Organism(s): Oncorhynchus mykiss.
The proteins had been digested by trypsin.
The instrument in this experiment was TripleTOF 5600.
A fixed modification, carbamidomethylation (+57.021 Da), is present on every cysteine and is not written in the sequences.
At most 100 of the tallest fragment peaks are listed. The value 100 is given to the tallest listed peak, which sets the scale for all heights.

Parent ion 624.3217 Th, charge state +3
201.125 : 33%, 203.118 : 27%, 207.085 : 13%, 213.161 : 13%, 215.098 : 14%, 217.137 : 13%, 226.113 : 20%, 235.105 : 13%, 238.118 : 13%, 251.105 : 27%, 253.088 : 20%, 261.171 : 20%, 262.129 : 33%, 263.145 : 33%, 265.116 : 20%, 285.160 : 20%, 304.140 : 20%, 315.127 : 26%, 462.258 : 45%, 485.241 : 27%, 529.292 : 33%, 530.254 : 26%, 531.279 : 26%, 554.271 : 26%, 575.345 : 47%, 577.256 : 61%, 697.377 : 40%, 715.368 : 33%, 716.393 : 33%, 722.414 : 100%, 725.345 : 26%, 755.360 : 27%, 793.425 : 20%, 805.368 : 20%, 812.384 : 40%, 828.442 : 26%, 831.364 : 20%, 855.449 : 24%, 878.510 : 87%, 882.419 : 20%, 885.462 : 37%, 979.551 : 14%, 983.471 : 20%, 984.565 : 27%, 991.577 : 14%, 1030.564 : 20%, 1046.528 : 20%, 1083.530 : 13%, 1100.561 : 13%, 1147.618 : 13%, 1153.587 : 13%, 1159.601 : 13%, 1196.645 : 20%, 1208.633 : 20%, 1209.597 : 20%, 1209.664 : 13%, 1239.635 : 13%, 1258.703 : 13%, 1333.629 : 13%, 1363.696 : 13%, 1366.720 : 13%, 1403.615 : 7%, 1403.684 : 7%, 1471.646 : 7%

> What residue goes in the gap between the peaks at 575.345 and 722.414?
The spacing comes out at 147.069. That corresponds to phenylalanine (F), residue mass 147.068.

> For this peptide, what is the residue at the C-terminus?
Lysine [K].

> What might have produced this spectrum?
AGADYVVESTGVFLSIDK 99%

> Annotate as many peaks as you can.
- b4, 315.127
- y4, 462.258
- y5, 575.345
- b6, 577.256
- y13(2+), 697.377
- y6, 722.414
- b8, 805.368
- y8, 878.510
- y9, 979.551